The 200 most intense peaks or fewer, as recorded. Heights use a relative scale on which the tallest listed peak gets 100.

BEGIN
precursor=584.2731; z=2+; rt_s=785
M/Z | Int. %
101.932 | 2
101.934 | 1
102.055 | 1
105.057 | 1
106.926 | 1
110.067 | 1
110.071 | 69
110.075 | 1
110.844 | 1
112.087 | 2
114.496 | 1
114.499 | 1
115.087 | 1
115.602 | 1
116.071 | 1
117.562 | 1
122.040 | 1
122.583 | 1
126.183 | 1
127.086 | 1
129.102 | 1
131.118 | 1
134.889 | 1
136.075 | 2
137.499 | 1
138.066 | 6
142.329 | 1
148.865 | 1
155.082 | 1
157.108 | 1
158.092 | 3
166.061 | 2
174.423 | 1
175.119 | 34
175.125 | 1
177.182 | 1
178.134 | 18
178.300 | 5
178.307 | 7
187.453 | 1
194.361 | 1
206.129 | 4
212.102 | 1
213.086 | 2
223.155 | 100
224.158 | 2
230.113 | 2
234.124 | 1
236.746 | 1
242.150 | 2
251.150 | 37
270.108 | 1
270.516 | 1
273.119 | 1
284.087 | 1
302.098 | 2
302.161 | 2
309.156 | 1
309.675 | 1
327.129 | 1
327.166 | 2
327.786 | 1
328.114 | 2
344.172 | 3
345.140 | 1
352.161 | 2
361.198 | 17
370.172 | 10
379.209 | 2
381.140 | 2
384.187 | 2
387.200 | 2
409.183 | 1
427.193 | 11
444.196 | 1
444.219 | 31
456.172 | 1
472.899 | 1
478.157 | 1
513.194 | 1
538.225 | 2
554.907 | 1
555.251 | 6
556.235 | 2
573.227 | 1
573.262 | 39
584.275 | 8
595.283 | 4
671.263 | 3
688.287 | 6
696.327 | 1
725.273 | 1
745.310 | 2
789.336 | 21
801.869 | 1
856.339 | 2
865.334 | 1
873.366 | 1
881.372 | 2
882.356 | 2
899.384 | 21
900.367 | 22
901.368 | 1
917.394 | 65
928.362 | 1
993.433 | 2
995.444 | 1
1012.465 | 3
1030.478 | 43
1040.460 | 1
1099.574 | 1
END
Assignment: HIQTDEGPDR - very strong
Molecular formula: C47H74N16O19
Source protein: Uncharacterized protein (O3P69_006335, A0AAW0U1Y2)
Residues: 31-40
Organism: Scylla paramamosain
Neutral mass: 1166.532 Da
Cleavage: one end was not made by the enzyme
Order taken from the database: P8-D9
Peak identities: 223.155 -> a2, 110.071 -> H immonium, 917.394 -> y8, 1030.478 -> y9, 573.262 -> y5, 251.150 -> b2, 175.119 -> y1, 444.219 -> y4, 900.367 -> y8-NH3, 789.336 -> y7, 899.384 -> y8-H2O, 361.198 -> b3-H2O, 427.193 -> y4-NH3, 370.172 -> y3-NH3, 584.275 -> precursor 2+, 555.251 -> y5-H2O, 688.287 -> y6, 595.283 -> b5, 158.092 -> y1-NH3, 1012.465 -> y9-H2O, 671.263 -> y6-NH3, 242.150 -> int IQ, 213.086 -> int PD, 112.087 -> R-NH3 immonium, 224.158 -> a2 M+1, 387.200 -> y3, 230.113 -> int QT, 556.235 -> y5-NH3, 379.209 -> b3, 302.098 -> int DEG, 993.433 -> b9, 127.086 -> int GP-CO, 270.108 -> int GPD, 327.129 -> int QTD-H2O, 212.102 -> int QT-H2O, 273.119 -> y2-NH3, 345.140 -> int QTD, 155.082 -> int GP, 901.368 -> y8-NH3 M+1, 284.087 -> int DEG-H2O, 157.108 -> y1-H2O, 102.055 -> E immonium

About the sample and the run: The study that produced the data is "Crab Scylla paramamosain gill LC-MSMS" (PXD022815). Sample: Scylla paramamosain. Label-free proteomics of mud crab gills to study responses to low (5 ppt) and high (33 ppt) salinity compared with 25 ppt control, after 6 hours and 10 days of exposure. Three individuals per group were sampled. Enzymatic digestion was performed using trypsin. For these measurements the instrument was Orbitrap Fusion Lumos and fragmentation was done by HCD.